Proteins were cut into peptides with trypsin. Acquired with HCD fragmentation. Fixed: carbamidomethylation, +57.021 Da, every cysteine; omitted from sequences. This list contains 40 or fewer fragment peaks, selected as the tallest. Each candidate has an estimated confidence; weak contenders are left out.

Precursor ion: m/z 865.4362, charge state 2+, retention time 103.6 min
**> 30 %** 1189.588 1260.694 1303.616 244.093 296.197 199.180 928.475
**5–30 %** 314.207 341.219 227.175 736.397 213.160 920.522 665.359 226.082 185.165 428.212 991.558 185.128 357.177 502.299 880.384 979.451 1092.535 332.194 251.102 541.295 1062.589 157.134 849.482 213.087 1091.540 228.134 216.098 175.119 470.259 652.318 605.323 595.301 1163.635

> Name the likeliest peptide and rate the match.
{"ALENLPIVCDTITDR": 0.90}

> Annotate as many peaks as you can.
157.13 = a2 | 175.12 = y1 | 185.13 = b2 | 357.18 = internal LEN | 428.21 = b4 | 470.26 = internal LENL | 541.30 = b5 | 595.30 = y10^2 | 605.32 = y5 | 880.38 = y7 | 979.45 = y8 | 1092.54 = y9 | 1189.59 = y10

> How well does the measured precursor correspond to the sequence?
Compared with the calculated m/z (865.4431), the error amounts to -8.0 ppm.

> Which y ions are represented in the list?
y1, y5, y7, y8, y9 and y10.